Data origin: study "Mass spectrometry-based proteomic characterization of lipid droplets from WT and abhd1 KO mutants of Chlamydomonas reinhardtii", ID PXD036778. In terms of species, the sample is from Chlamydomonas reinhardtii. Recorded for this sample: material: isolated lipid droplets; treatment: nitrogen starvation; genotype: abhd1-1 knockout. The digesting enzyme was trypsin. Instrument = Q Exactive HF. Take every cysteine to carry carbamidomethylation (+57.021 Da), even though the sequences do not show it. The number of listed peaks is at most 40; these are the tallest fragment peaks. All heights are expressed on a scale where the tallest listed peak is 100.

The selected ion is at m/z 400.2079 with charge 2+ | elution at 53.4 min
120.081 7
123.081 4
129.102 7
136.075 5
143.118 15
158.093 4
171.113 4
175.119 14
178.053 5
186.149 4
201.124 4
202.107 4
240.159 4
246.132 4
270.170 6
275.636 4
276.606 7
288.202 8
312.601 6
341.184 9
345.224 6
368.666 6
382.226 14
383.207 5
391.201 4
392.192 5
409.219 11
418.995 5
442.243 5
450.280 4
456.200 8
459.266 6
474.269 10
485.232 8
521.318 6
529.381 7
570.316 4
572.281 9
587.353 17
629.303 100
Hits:
* GLGYFSR: 95%
PTMs: none
Elemental formula: C37H54N10O10
Precursor mass error: -1.5 ppm
Backbone bonds with an ion: 4 of 6
Taxon: Chlamydomonas reinhardtii
Residues whose order the peaks leave open: G1-L2, F5-S6
Labelled peaks:
- 120.081: imm. F
- 136.075: imm. Y
- 143.118: a2
- 158.093: y1-NH3
- 171.113: b2
- 175.119: y1
- 391.201: b4
- 392.192: y3-NH3
- 409.219: y3
- 572.281: y4
- 629.303: y5